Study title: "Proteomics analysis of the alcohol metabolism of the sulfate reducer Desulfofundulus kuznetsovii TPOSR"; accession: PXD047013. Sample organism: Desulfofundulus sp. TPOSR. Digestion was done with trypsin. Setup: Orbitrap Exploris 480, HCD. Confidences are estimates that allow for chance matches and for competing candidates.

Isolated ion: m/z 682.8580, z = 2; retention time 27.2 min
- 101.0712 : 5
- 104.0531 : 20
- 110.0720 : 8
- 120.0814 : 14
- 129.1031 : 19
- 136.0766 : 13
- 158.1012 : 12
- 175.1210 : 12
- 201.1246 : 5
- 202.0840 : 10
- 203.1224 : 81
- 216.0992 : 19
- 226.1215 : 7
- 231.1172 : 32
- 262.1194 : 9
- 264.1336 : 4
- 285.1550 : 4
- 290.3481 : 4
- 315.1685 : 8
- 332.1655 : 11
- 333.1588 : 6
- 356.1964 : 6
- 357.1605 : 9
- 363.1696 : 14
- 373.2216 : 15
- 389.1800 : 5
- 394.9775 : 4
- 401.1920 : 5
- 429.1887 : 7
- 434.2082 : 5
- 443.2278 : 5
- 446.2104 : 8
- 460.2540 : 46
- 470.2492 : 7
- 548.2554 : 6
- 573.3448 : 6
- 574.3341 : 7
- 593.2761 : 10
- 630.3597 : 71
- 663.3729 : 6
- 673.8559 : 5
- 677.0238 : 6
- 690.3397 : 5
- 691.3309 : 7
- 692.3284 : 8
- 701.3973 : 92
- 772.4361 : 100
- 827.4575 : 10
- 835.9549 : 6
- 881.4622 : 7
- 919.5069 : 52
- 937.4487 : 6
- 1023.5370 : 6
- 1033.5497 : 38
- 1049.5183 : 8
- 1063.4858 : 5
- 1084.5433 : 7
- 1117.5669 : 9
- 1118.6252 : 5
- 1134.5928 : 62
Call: MVTNFAAGISPTR
Confidence: confident, 99%
Other contenders: none in contention
Mods: none
Elemental formula: C59H97N17O18S
Monoisotopic mass: 1363.6918 Da
Precursor error: +7.0 ppm
Matched intensity: 77%
Precursor neutral mass: 1363.701 Da
Cleavage: one end was not made by the enzyme
Order taken from the database: M1-V2, P11-T12
Peaks accounted for:
- 104.0531: M immonium
- 120.0814: F immonium
- 175.1210: y1
- 201.1246: int. VT
- 203.1224: a2
- 216.0992: int. TN
- 231.1172: b2
- 262.1194: int. NF
- 315.1685: int. VTN
- 332.1655: b3
- 333.1588: int. NFA
- 356.1964: y3-NH3
- 363.1696: int. TNF
- 373.2216: y3
- 434.2082: int. TNFA
- 443.2278: y4-NH3
- 446.2104: b4
- 460.2540: y4
- 573.3448: y5
- 593.2761: b5
- 630.3597: y6
- 673.8559: prec-H2O^2
- 701.3973: y7
- 772.4361: y8
- 919.5069: y9
- 1033.5497: y10
- 1117.5669: y11-NH3
- 1134.5928: y11